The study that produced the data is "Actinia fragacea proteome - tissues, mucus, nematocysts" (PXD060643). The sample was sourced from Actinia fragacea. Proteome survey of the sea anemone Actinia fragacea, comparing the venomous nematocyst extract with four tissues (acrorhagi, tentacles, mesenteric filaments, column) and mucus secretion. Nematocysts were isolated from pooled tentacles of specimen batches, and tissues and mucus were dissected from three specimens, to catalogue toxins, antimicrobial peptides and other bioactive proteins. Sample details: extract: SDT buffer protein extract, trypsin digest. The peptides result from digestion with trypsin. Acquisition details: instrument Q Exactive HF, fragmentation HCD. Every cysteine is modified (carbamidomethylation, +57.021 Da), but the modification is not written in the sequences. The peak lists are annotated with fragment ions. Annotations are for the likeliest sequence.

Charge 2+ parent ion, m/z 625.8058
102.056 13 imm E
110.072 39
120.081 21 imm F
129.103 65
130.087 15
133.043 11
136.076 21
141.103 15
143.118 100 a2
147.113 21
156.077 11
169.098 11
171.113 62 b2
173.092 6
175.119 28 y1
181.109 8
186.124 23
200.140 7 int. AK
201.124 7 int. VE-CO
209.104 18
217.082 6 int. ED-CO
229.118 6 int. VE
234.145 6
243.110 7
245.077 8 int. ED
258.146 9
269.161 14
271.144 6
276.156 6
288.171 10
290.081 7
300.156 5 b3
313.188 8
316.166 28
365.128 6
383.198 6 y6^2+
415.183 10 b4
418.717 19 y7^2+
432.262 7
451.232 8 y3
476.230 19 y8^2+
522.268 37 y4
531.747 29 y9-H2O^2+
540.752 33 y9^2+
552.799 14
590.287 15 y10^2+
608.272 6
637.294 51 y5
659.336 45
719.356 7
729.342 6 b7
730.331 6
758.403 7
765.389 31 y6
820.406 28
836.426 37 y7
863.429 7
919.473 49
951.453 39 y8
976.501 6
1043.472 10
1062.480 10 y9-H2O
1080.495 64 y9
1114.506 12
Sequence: AVEDAKDAFER
Certainty: 99%
Modified residues: none
Precursor error: +2.5 ppm
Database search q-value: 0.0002
Source protein: GRIP and coiled-coil domain-containing protein 2-like (LOC116301995, A0A6P8IJG5)
Precursor neutral mass: 1249.597 Da